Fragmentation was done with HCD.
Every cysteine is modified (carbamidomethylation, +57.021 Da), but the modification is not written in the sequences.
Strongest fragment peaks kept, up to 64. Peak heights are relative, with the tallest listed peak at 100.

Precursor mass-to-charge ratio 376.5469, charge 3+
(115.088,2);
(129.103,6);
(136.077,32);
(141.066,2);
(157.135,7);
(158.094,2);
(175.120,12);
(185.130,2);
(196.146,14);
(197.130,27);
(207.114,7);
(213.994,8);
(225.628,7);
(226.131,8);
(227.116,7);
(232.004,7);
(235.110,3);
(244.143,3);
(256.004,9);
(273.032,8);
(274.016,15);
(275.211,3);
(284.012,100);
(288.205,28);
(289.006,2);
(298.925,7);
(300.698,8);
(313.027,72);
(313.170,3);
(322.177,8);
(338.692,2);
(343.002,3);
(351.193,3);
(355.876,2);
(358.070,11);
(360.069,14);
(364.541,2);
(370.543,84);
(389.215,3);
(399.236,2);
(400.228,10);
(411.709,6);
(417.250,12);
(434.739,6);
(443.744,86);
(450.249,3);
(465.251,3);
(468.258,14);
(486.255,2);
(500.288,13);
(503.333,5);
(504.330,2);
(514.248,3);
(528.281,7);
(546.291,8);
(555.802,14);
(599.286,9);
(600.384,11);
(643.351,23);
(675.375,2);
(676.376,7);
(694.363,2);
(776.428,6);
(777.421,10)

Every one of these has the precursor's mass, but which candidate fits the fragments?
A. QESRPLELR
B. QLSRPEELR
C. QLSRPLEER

It's B: QLSRPEELR.

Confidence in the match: very strong
Annotated peaks: y7^2+ 443.744 | prec-H2O^3+ 370.543 | y2 288.205 | y5 643.351 | b4-NH3 468.258 | y8^2+ 500.288 | y1 175.120 | y3 417.250 | y6^2+ 400.228 | int SR-H2O 226.131 | y5^2+ 322.177 | y4 546.291 | y4-H2O 528.281 | y7-H2O^2+ 434.739 | b7-H2O^2+ 411.709 | int SR 244.143 | y5-H2O^2+ 313.170 | y1-NH3 158.094 | y3-H2O 399.236 | b6-NH3 694.363